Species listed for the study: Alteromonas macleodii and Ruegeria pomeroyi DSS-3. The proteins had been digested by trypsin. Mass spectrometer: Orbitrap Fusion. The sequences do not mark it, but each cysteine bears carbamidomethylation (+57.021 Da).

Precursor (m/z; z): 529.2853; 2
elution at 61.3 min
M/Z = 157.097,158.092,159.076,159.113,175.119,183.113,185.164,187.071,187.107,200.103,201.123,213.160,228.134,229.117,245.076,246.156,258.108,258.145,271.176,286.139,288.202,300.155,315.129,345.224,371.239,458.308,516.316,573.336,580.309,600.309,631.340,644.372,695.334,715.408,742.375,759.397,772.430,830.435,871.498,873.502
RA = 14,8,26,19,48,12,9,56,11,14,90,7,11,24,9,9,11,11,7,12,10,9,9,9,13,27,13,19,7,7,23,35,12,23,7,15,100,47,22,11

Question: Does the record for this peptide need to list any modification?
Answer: The answer is no.

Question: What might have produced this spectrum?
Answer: GEVGAADLVAR, probability 99%

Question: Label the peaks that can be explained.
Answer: 772.430 (y8) | 201.123 (int. EV-CO) | 187.071 (b2) | 175.119 (y1) | 644.372 (y6) | 458.308 (y4) | 159.076 (a2) | 229.117 (int. EV) | 715.408 (y7) | 871.498 (y9) | 573.336 (y5) | 157.097 (int. VG) | 200.103 (int. GAA) | 695.334 (b8-H2O) | 286.139 (b3) | 228.134 (int. VGA) | 258.108 (int. AAD) | 258.145 (a3) | 315.129 (int. GAAD) | 246.156 (y2) | 345.224 (y3) | 300.155 (int. ADL) | 185.164 (int. LV-CO) | 158.092 (y1-NH3) | 213.160 (int. LV)